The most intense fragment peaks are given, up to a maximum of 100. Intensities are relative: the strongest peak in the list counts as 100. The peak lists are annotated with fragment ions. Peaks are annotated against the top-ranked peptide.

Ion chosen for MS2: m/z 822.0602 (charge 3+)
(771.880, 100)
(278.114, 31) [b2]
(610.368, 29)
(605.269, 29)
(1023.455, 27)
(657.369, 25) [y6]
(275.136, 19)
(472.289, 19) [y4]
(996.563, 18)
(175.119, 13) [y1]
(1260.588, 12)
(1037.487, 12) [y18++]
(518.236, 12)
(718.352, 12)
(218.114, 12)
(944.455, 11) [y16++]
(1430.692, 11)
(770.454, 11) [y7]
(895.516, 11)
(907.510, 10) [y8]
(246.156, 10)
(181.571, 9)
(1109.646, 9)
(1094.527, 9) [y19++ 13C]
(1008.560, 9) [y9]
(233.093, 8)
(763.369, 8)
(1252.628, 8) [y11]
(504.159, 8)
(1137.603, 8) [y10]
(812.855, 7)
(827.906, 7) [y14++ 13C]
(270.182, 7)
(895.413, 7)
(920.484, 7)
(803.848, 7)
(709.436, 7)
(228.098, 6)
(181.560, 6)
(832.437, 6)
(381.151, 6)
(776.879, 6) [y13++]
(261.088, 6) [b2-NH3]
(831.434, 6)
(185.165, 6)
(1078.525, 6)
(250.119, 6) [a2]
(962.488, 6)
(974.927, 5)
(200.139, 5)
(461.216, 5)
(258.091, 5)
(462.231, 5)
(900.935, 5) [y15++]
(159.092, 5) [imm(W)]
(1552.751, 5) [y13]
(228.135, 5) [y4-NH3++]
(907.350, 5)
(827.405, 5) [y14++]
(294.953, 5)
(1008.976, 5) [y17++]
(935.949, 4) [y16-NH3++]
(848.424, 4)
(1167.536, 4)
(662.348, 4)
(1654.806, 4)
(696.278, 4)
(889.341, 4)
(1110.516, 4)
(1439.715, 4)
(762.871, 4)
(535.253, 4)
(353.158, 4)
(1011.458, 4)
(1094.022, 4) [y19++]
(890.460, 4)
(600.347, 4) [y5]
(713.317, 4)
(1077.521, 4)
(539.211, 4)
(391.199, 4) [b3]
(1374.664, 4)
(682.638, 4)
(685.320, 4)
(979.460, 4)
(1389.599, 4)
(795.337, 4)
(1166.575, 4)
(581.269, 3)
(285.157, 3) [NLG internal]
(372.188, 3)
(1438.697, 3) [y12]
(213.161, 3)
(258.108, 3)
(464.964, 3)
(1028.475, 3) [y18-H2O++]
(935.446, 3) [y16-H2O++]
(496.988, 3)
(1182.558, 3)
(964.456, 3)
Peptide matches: {"YNLGESFTNWDETHIGQPLSR": "99%"}
Molecular formula: C109H158N30O36 | Calculated monoisotopic mass: 2463.1455 Da | Precursor error: +5.4 ppm | Bonds covered: 17 of 20 | Protein's organism: Saccharomyces cerevisiae | Observed mass: 2463.159 Da | Residues the ladder does not order: Y1-N2, P18-S20

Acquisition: Species sampled: Saccharomyces cerevisiae. The sample: material: cells; medium: medium lacking leucine and uracil. The peptides result from digestion with trypsin. Precursors were fragmented using HCD; instrument: Orbitrap Eclipse.